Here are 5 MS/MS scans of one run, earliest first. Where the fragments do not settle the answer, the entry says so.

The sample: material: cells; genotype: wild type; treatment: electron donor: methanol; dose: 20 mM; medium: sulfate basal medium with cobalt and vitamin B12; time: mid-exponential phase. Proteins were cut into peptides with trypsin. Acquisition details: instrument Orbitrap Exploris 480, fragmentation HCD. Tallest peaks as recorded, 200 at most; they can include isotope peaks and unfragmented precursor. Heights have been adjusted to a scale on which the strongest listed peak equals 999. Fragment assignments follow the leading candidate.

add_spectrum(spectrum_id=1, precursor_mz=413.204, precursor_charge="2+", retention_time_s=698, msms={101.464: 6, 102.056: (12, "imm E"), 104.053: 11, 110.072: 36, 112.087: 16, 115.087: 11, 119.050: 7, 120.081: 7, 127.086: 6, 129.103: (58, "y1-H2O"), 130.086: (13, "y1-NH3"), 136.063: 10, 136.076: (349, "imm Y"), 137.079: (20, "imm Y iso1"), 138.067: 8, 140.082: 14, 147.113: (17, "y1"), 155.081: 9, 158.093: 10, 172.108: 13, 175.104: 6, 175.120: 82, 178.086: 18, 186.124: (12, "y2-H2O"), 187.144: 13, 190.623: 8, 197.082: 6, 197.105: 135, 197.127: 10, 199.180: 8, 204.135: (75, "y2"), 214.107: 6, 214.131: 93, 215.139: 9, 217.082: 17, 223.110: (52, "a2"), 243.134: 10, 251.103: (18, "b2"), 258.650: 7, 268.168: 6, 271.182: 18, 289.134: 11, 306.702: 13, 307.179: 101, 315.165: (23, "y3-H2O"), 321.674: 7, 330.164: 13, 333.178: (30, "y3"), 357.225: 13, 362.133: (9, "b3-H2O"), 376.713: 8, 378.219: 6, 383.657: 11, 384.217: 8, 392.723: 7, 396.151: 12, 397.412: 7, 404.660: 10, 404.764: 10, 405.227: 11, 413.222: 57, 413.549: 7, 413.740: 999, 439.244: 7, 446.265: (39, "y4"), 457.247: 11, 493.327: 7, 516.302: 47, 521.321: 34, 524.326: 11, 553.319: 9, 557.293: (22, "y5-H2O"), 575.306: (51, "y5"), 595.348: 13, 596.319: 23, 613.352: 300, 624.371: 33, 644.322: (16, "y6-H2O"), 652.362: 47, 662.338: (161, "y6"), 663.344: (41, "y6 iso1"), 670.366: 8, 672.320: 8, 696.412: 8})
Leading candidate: YSELEGK (firm)
PTMs: none; Elemental formula: C36H56N8O14; Explained intensity: 29%

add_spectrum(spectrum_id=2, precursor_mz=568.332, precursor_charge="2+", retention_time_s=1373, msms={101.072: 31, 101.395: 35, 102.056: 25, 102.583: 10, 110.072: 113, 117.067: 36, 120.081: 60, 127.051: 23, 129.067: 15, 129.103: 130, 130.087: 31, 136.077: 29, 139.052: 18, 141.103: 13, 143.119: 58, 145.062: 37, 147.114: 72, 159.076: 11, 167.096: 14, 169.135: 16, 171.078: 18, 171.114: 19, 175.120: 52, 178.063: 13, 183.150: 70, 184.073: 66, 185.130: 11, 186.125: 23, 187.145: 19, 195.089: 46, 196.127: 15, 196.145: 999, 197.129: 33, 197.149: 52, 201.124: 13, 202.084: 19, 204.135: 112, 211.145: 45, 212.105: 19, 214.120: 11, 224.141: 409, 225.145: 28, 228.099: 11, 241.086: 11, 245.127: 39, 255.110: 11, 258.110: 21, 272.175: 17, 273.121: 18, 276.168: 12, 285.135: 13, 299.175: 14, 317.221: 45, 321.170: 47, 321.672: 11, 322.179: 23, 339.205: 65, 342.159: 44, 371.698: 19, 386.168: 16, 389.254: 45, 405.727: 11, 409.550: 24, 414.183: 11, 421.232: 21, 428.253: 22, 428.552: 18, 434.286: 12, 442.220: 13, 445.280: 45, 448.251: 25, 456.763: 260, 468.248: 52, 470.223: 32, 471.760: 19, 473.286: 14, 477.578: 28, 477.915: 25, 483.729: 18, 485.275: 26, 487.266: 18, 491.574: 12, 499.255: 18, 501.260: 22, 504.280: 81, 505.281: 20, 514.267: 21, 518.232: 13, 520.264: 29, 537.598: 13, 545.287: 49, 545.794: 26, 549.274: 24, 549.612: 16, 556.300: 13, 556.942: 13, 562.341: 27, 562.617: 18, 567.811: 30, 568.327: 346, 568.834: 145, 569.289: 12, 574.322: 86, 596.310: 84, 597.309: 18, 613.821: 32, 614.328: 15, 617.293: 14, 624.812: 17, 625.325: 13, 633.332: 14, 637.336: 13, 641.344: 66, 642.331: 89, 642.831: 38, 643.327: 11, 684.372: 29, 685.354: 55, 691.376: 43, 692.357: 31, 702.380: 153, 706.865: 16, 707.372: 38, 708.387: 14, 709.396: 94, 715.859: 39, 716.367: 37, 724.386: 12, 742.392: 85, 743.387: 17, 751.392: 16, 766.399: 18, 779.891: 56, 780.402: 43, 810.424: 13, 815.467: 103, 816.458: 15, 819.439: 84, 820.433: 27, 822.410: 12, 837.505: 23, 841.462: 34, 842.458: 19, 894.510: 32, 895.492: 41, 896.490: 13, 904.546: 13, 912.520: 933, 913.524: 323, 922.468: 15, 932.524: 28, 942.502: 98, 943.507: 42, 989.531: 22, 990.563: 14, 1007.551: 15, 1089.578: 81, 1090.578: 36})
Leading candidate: no confident match

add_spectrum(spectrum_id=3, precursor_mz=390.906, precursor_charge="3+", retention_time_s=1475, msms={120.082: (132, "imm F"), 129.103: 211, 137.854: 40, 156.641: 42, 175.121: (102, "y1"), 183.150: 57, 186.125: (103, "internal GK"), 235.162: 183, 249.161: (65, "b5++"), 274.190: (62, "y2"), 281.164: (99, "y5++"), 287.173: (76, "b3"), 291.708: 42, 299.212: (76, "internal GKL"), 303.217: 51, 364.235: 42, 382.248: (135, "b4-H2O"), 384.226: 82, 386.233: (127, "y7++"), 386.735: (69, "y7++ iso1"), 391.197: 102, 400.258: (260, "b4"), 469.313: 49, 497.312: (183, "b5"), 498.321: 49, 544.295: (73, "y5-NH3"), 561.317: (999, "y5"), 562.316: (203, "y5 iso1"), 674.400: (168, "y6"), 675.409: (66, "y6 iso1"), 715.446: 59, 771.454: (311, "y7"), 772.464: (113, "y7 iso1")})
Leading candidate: TGKLPIGT[-18.0106]FVR (good)
PTMs: dehydration on T8; Elemental formula: C55H91N15O13; Explained intensity: 77%

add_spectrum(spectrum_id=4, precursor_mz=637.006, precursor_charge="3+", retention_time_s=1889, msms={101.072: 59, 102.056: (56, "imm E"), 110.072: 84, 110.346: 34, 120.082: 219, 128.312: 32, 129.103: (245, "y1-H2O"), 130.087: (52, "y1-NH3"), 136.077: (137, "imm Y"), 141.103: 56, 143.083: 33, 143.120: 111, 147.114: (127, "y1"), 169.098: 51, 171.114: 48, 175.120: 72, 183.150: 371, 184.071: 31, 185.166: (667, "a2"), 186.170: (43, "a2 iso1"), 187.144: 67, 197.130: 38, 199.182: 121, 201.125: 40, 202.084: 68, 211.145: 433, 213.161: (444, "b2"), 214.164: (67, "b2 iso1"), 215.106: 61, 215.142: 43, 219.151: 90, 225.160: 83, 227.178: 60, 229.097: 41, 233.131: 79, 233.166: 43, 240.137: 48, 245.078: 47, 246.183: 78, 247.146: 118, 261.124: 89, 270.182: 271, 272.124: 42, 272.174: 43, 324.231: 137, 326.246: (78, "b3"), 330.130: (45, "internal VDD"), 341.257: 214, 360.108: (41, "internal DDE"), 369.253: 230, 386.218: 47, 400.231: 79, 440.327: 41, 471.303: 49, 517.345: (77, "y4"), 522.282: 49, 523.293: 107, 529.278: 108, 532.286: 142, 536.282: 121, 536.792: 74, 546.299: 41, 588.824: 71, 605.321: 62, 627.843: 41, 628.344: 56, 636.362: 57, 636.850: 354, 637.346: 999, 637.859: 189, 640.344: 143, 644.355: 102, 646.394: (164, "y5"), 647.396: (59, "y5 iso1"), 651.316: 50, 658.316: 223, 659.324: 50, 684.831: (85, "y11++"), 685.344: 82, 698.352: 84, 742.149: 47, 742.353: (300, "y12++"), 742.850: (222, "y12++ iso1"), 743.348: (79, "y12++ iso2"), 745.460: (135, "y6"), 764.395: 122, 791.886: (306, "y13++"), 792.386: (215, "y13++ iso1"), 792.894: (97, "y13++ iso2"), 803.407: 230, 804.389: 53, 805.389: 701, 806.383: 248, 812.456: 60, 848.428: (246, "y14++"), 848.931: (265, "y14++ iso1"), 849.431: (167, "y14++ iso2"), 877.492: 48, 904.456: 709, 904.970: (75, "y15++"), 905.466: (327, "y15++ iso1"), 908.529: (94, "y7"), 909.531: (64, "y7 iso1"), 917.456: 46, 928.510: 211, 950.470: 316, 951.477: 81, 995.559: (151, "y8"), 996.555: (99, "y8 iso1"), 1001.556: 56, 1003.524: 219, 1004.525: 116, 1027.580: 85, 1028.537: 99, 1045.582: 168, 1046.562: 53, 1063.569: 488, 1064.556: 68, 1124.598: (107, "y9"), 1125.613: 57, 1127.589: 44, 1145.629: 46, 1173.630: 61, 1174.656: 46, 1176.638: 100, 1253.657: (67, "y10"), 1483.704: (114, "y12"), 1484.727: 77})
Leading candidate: VLLVDDEESYVETLRK isolated at M+1 (firm)
PTMs: none; Elemental formula: C84H138N20O30; Explained intensity: 32%

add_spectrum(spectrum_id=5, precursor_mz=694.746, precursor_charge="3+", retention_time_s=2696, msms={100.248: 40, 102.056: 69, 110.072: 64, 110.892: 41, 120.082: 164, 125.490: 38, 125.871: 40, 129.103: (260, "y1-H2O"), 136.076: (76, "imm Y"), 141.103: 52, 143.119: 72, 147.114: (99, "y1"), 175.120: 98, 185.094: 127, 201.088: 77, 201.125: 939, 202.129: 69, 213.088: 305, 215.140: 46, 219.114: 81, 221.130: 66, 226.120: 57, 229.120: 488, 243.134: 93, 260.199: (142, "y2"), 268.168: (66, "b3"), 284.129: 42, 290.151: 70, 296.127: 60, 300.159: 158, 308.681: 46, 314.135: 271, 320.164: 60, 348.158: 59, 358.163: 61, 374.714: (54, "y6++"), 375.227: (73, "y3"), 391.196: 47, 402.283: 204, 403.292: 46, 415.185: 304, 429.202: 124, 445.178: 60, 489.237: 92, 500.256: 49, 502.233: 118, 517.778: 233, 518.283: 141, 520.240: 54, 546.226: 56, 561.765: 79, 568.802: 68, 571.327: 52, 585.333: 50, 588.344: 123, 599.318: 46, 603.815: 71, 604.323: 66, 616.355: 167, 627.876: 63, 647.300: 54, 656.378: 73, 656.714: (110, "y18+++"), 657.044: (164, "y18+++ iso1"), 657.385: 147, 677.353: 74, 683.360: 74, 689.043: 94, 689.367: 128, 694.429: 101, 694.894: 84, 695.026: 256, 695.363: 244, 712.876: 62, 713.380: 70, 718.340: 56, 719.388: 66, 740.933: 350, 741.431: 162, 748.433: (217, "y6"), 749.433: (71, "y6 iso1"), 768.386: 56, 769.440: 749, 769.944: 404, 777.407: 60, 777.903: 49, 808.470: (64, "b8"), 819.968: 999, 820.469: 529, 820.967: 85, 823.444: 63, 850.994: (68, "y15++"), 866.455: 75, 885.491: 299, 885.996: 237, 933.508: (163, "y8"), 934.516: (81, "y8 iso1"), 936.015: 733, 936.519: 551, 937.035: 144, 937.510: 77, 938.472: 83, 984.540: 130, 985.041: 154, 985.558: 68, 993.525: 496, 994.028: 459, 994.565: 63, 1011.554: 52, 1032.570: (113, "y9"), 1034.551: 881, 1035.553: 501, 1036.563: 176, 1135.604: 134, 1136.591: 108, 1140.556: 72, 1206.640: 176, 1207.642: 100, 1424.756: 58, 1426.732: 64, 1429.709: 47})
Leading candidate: LPGLAQLDKLVGQPYLDLK isolated at M+1 (good)
PTMs: none; Elemental formula: C97H161N23O27; Explained intensity: 10%